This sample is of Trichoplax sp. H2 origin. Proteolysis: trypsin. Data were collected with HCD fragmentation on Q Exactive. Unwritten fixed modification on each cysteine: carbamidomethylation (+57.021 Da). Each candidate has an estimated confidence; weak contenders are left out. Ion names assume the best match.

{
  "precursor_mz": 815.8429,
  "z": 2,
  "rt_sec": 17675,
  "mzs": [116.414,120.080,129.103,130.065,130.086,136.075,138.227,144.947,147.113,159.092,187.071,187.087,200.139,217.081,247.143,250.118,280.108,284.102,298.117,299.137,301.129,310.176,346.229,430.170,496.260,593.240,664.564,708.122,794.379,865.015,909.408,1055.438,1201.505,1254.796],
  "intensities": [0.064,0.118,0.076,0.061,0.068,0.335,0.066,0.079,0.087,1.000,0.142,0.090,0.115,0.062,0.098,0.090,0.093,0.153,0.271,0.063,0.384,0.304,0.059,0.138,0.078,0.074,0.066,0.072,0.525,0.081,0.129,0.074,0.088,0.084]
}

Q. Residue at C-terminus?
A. Residue: lysine (K).

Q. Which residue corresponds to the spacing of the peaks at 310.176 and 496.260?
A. The interval measures 186.084 and matches tryptophan (W), residue mass 186.079.

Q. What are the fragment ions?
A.
159.092: imm. W
794.379: y6
301.129: int. WN
136.075: imm. Y
310.176: y2
298.117: b2-H2O
430.170: b3
909.408: y7
1201.505: y9
147.113: y1
496.260: y3
129.103: y1-H2O
593.240: b4
130.086: y1-NH3
299.137: int. PNS

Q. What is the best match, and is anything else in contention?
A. (+42.01)-SWNYEDPNSWYK (almost certain, 99%)

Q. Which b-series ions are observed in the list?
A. b3 and b4.